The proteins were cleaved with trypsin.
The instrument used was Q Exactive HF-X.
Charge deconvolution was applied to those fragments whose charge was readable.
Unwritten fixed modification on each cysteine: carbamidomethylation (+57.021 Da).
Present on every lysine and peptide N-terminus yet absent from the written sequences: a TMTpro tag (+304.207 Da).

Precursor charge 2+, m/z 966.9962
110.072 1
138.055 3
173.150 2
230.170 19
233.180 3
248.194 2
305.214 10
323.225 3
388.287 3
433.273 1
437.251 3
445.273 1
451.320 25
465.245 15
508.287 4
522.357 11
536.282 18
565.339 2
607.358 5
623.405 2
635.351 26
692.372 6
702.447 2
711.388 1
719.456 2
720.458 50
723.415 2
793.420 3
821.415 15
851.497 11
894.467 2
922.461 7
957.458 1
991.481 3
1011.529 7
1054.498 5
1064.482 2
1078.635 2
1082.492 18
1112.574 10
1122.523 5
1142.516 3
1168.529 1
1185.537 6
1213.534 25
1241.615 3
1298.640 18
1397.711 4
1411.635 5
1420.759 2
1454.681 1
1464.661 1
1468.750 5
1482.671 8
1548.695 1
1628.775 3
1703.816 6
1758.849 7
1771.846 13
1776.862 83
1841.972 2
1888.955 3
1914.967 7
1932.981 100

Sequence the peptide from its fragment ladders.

Since the precursor at m/z 966.9962 has charge 2+, its neutral mass is 1931.978 Da.

y ladder (C-terminus first), start = water + proton (19.018):
y1 451.320: +432.302 = K(+304.21)
y2 522.357: +71.037 = A
y3 623.405: +101.048 = T
y4 720.458: +97.053 = P
y5 851.497: +131.039 = M
y6 1011.529: +160.032 = C(+57.02)
y7 1112.574: +101.045 = T
y8 1241.615: +129.041 = E
y9 1298.640: +57.025 = G
y10 1397.711: +99.071 = V
y11 1468.750: +71.039 = A
What remains between the final y ion and the whole peptide (MH+)? 464.24 = C(+57.02) with the terminal +304.21

b series (read from the N-terminus; start 1.007, a proton):
b1 465.245: +464.238 = C(+57.02) with the terminal +304.21
b2 536.282: +71.037 = A
b3 635.351: +99.069 = V
b4 692.372: +57.021 = G
b5 821.415: +129.043 = E
b6 922.461: +101.046 = T
b7 1082.492: +160.031 = C(+57.02)
b8 1213.534: +131.042 = M
b10 1411.635: +198.101 = maybe P + T; order not shown
b11 1482.671: +71.036 = A
Subtract the last b ion from the whole peptide (MH+, less water): 432.30 = K(+304.21)

The peptide matched here is CAVGETCMPTAK; its mass is calculated as 1931.976 Da.

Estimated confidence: near certain, 99%
Annotated peaks:
1932.98  prec
720.46  y4
635.35  b3
1213.53  b8
451.32  y1
1082.49  b7
536.28  b2
1298.64  y9
465.25  b1
821.42  b5
522.36  y2
851.50  y5
1112.57  y7
305.21  cleaved tag
1482.67  b11
922.46  b6
1011.53  y6
692.37  b4
1185.54  a8
607.36  a3
1468.75  y11
1411.64  b10
1054.50  a7
508.29  a2
1397.71  y10
437.25  a1
1241.62  y8
793.42  a5
623.41  y3
702.45  y4-H2O
1064.48  b7-H2O
894.47  a6
1454.68  a11
1464.66  b11-H2O